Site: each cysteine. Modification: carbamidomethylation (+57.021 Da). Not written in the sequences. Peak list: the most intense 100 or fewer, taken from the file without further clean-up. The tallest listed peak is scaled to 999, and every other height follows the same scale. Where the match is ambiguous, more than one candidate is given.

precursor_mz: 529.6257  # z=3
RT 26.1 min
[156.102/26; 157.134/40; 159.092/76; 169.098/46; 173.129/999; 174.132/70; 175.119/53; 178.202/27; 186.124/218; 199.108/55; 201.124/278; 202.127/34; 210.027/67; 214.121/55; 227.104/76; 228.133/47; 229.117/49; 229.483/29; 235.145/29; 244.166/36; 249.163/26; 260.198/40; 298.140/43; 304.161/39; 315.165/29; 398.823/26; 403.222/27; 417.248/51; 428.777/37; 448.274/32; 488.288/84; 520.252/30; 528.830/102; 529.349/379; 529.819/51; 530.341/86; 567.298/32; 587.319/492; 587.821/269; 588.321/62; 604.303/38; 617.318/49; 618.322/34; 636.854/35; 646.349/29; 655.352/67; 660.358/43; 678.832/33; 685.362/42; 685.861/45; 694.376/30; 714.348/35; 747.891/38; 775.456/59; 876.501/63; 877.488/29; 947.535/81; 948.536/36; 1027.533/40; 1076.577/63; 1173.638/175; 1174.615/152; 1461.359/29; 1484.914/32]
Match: SLNVPEATKNCLLK
Estimated probability: 99%
Other possibilities: none
Modifications: only the fixed ones; Monoisotopic mass: 1585.8498 Da; Precursor error: +3.5 ppm; Explained intensity: 61%; Residues whose order the peaks leave open: S1-L2, K9-L12, L13-K14
Annotation:
173.129,a2
174.132,a2 isotope
186.124,int NV-CO
199.108,int PE-CO
201.124,b2
202.127,b2 isotope
214.121,int NV
227.104,int PE
228.133,int LN
260.198,y2
298.140,b3-NH3
315.165,b3
587.319,y10++
587.821,y10++ isotope
588.321,y10++ 2nd isotope
636.854,y11++
685.362,y12-NH3++
685.861,y12-NH3++ isotope
775.456,y6
876.501,y7
947.535,y8
948.536,y8 isotope
1076.577,y9
1173.638,y10

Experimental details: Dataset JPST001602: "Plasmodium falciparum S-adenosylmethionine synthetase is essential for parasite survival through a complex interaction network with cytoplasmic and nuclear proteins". Experimental condition: organism: Plasmodium falciparum; strain: NF54; extract: streptavidin pull-down of biotinylated proteins; method: nanoLC-MS/MS Orbitrap Exploris 480 DDA positive mode. Digestion was done with trypsin. Fragmentation = HCD.